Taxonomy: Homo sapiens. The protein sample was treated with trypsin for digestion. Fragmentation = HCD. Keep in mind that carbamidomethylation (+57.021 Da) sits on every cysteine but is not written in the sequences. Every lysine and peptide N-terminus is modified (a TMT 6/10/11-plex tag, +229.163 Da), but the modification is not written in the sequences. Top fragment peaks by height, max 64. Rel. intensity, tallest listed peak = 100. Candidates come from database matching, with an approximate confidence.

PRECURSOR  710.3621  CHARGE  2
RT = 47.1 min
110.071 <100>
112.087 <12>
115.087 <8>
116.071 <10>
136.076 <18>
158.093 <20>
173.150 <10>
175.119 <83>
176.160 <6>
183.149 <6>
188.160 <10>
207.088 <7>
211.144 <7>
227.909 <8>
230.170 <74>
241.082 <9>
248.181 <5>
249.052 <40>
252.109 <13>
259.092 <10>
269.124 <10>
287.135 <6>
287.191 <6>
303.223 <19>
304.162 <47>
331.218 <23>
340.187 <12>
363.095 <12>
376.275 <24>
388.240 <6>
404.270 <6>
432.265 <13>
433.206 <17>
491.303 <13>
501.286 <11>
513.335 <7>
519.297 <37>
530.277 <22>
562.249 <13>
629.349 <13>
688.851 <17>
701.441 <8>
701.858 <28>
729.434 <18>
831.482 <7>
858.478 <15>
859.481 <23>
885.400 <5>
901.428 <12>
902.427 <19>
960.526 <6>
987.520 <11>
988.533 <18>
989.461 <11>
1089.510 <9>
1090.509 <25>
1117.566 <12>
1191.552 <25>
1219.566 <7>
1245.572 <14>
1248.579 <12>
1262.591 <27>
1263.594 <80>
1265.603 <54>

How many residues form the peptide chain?
It has 10 residues.

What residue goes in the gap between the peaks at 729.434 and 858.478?
Gap 129.044: glutamate (E), residue mass 129.043.

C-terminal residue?
R, that is, arginine.

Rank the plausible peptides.
TTSPLEEEER 99%

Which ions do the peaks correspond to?
175.119 = y1+, 304.162 = y2+, 433.206 = y3+, 562.249 = y4+, 901.428 = y7+, 1089.510 = y9+, 331.218 = b1+, 432.265 = b2+, 519.297 = b3+, 729.434 = b5+, 858.478 = b6+, 987.520 = b7+, 158.093 = y1-NH3+, 287.135 = y2-NH3+, 501.286 = b3-H2O+, 303.223 = a1+, 404.270 = a2+, 491.303 = a3+, 701.441 = a5+, 340.187 = PLE internal, 112.087 = imm(R-NH3), 230.170 = cleaved tag

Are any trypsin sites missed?
None were missed.